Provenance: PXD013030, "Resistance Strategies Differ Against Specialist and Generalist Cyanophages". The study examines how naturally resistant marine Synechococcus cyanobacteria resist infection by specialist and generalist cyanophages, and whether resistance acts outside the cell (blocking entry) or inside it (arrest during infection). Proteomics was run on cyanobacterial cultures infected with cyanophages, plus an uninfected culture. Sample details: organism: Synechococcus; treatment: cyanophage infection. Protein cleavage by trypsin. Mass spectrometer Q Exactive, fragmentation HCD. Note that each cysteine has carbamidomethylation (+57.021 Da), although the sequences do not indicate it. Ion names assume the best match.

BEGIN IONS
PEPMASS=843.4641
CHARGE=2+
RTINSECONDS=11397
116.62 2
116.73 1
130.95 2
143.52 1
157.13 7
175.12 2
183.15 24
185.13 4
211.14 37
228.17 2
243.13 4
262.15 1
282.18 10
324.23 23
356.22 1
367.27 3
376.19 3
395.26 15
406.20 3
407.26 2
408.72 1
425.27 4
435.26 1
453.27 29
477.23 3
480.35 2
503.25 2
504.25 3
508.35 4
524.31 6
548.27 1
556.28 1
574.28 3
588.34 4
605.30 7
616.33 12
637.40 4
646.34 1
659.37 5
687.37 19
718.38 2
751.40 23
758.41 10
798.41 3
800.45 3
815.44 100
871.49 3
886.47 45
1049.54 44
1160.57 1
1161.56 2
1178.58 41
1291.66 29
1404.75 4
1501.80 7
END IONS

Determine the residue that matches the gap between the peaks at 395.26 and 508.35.
The two peaks differ by 113.09; this matches leucine or isoleucine (L/I), residue mass 113.08.

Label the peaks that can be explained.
{"y1 +R": 175.12, "y2 +S": 262.15, "y3 +N": 376.19, "y4 +Q": 504.25, "y5 +T": 605.30, "y6 +I": 718.38, "y7 +P": 815.44, "y8 +A": 886.47, "y9 +Y": 1049.54, "y10 +E": 1178.58, "y11 +L": 1291.66, "y11++": 646.34, "y12 +L": 1404.75, "y13 +P": 1501.80, "y13++": 751.40, "b2 +AI": 185.13, "b3 +P": 282.18, "b4 +L": 395.26, "b5 +L": 508.35, "b6 +E": 637.40, "b7 +Y": 800.45, "b8 +A": 871.49, "y7-NH3": 798.41, "y10-H2O": 1160.57, "y10-NH3": 1161.56, "a2": 157.13, "a4": 367.27, "a5": 480.35, "int. IP-CO": 183.15, "int. IP": 211.14, "int. LE": 243.13, "int. IPL": 324.23, "int. LLE": 356.22, "int. LEY": 406.20, "int. PLLE": 453.27, "int. LEYA": 477.23, "int. PLLEY": 616.33, "int. PLLEYA": 687.37}

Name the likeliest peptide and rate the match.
{"AIPLLEYAPITQNSR": "firm"}